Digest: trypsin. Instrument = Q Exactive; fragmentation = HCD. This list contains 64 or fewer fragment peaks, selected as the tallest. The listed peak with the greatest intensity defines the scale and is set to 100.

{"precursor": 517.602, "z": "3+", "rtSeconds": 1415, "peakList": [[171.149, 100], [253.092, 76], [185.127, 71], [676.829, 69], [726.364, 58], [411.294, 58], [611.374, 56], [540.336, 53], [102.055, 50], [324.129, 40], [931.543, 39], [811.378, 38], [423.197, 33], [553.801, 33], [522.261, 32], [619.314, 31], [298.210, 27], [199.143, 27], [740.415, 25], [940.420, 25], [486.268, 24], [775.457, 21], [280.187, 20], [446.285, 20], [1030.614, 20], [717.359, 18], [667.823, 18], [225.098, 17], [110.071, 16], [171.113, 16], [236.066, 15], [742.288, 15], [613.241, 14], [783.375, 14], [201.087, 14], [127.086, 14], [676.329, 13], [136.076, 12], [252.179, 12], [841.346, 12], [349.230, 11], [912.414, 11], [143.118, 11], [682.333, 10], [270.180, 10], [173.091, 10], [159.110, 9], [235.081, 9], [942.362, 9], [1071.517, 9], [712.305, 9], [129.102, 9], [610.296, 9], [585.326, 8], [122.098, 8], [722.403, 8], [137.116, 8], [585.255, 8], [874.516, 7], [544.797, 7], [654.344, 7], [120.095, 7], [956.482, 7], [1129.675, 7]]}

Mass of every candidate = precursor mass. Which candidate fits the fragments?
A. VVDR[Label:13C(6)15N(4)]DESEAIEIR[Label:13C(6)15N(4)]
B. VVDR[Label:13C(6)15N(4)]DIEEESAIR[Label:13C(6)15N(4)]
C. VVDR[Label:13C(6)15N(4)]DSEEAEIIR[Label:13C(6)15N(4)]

The answer is C. Per candidate, the matched b and y ions number 13 for A, 9 for B and 15 for C.

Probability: 99%
Labelled peaks: 185.127 -> y1, 298.210 -> y2, 411.294 -> y3, 540.336 -> y4, 611.374 -> y5, 740.415 -> y6, 956.482 -> y8, 1071.517 -> y9, 619.314 -> y10++, 676.829 -> y11++, 726.364 -> y12++, 199.143 -> b2, 682.333 -> b6, 811.378 -> b7, 940.420 -> b8, 722.403 -> y6-H2O, 667.823 -> y11-H2O++, 717.359 -> y12-H2O++, 171.149 -> a2, 654.344 -> a6, 173.091 -> int EA-CO, 201.087 -> int EA, 102.055 -> E immonium